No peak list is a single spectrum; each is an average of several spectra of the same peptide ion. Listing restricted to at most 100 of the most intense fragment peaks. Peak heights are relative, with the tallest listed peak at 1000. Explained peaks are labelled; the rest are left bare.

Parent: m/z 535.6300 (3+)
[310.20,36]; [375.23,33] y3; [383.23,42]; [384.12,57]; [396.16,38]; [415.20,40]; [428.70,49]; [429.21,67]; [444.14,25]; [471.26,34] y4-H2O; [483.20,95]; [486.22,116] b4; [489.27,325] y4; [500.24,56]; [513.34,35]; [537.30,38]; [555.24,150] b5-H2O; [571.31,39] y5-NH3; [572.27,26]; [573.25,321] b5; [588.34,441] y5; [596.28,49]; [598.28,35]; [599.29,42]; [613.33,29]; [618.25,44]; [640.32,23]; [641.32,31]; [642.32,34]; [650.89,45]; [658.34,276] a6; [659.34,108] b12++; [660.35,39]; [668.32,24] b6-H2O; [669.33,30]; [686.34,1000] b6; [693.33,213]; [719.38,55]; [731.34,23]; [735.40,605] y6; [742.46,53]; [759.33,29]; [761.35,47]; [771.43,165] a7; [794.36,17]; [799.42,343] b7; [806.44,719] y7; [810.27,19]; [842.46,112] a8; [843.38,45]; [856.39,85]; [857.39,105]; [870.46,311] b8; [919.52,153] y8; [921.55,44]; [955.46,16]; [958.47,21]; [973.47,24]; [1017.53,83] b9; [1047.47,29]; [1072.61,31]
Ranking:
1. RDVDSLLAFVNSLR (confidence 0.99)
Modified residues: none
Chemical formula: C70H117N21O22
Explained intensity: 74%
Backbone bonds with an ion: 9 of 13
Stretches of unproven order: R1-D4, L13-R14

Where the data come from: The sample under study is from Zea mays. Fragmentation: CID.